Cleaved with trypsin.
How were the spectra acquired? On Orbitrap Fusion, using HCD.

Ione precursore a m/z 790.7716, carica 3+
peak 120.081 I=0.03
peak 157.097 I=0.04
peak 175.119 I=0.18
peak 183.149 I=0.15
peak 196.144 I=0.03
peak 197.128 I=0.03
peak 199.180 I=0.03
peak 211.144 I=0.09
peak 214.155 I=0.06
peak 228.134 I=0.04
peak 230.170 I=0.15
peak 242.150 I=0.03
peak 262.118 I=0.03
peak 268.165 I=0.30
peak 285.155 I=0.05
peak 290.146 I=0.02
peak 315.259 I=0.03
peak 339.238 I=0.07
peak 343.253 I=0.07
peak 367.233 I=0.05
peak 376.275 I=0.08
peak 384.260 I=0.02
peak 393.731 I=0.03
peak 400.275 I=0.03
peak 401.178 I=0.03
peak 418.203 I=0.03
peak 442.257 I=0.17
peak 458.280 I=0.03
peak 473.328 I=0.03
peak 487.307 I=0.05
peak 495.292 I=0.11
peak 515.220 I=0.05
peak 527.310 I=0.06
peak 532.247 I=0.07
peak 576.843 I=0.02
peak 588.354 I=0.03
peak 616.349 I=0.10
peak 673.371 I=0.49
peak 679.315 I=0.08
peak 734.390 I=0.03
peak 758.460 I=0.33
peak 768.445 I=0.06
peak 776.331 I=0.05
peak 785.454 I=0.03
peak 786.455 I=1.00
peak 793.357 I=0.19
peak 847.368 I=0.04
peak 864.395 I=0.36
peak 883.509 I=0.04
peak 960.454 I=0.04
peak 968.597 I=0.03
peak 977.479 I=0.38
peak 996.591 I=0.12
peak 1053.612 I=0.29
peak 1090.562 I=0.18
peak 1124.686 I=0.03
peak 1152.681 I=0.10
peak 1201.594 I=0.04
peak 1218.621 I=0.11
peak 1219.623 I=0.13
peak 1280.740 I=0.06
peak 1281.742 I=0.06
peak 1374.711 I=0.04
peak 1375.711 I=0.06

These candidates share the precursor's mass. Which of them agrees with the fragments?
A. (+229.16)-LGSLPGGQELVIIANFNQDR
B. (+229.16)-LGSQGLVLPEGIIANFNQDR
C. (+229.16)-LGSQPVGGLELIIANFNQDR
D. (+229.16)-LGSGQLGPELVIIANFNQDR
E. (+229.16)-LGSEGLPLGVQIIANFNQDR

Answer: E, (+229.16)-LGSEGLPLGVQIIANFNQDR. b and y ion matches: 13 for A, 13 for B, 13 for C, 13 for D and 22 for E.

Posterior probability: 0.99
Explained peaks: y1 175.119; y2 290.146; y3 418.203; y4 532.247; y5 679.315; y6 793.357; y7 864.395; y8 977.479; y9 1090.562; y10 1218.621; y12 1374.711; b1 343.253; b2 400.275; b3 487.307; b4 616.349; b5 673.371; b6 786.455; b7 883.509; b8 996.591; b9 1053.612; b10 1152.681; b11 1280.740; y3-NH3 401.178; y4-NH3 515.220; y6-NH3 776.331; y7-NH3 847.368; y8-NH3 960.454; y10-NH3 1201.594; b6-H2O 768.445; a1 315.259; a4 588.354; a6 758.460; a8 968.597; a10 1124.686; internal GV 157.097; internal LP-CO 183.149; internal LP 211.144; internal QI-CO 214.155; internal VQ 228.134; internal QI 242.150; internal NF 262.118; internal GLP 268.165; internal GVQ 285.155; internal PLGV 367.233; internal PLGVQ 495.292; imm. F 120.081; whole tag 230.170; y10 13C 1219.623; b11 13C 1281.742; y12 13C 1375.711